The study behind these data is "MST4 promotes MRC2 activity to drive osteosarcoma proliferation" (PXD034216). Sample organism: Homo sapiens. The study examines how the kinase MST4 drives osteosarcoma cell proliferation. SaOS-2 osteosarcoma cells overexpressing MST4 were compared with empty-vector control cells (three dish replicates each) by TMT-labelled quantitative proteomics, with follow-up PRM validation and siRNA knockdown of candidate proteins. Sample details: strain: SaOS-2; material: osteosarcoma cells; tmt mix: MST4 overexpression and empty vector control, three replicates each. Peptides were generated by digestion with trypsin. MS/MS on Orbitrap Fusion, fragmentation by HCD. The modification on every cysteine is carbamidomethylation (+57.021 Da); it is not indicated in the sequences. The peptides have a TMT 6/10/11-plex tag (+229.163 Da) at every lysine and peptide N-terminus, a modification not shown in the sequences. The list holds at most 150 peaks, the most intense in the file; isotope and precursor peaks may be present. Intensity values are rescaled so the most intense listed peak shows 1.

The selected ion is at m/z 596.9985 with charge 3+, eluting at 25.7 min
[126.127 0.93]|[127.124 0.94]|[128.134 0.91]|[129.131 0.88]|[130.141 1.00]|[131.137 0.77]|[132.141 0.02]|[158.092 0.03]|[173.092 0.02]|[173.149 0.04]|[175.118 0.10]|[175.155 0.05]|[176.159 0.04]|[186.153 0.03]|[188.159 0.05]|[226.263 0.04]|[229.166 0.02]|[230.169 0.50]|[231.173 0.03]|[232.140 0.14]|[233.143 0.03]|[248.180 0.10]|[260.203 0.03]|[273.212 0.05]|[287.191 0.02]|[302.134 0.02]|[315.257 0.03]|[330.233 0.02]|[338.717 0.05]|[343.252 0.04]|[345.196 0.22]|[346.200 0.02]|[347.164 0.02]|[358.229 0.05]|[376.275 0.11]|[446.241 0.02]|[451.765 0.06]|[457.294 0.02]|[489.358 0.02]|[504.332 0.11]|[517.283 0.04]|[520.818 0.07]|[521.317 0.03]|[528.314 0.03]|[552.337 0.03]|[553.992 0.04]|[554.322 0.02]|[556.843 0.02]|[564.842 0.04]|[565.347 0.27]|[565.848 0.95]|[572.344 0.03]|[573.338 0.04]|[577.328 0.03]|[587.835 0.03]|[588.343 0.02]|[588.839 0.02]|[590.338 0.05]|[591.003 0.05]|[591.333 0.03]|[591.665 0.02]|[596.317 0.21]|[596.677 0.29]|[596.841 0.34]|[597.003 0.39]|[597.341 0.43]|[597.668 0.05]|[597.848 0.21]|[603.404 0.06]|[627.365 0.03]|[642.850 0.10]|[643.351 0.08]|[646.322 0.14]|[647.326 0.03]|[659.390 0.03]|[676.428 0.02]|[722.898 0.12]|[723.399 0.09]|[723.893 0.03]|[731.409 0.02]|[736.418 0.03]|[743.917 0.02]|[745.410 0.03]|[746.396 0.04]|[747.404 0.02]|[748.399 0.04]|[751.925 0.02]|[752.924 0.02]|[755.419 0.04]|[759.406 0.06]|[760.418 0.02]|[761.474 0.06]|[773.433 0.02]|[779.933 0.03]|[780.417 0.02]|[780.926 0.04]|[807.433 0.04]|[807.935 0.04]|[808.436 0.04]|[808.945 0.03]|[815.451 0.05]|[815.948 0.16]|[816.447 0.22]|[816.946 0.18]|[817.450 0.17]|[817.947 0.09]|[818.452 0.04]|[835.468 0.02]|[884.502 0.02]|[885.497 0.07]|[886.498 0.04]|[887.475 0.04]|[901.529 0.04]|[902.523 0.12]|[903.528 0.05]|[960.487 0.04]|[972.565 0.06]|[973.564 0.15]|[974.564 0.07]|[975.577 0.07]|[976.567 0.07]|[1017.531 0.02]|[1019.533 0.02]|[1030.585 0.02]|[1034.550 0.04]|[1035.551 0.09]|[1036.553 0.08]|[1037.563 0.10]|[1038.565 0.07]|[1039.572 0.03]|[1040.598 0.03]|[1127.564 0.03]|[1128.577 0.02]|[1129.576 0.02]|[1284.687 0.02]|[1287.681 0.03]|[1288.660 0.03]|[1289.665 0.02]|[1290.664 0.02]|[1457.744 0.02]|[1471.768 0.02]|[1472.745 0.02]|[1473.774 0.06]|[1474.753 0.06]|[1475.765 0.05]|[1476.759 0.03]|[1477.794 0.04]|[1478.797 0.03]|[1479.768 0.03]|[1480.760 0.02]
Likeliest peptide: N[Deamidated]TAELQPESGKR, secure, 99%
Mods: deamidation on N1; Calculated monoisotopic mass: 1787.9783 Da; Mass error: -2.6 ppm; Cleavages seen: 8 of 11; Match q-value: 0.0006; Neutral mass: 1787.974 Da; Order taken from the database: P7-E8, S9-K11
Fragment assignments: [(175.118, "y1"), (676.428, "y4"), (338.717, "y4²⁺"), (902.523, "y6"), (451.765, "y6²⁺"), (1030.585, "y7"), (722.898, "y11²⁺"), (345.196, "b1"), (446.241, "b2"), (517.283, "b3"), (646.322, "b4"), (759.406, "b5"), (158.092, "y1-NH3"), (885.497, "y6-NH3"), (731.409, "a5"), (230.169, "intact tag"), (126.127, "reporter"), (127.124, "reporter"), (128.134, "reporter"), (129.131, "reporter"), (130.141, "reporter"), (131.137, "reporter"), (132.141, "reporter 13C"), (231.173, "intact tag 13C"), (346.200, "b1 13C"), (647.326, "b4 13C"), (723.399, "y11²⁺ 13C"), (886.498, "y6-NH3 13C"), (903.528, "y6 13C")]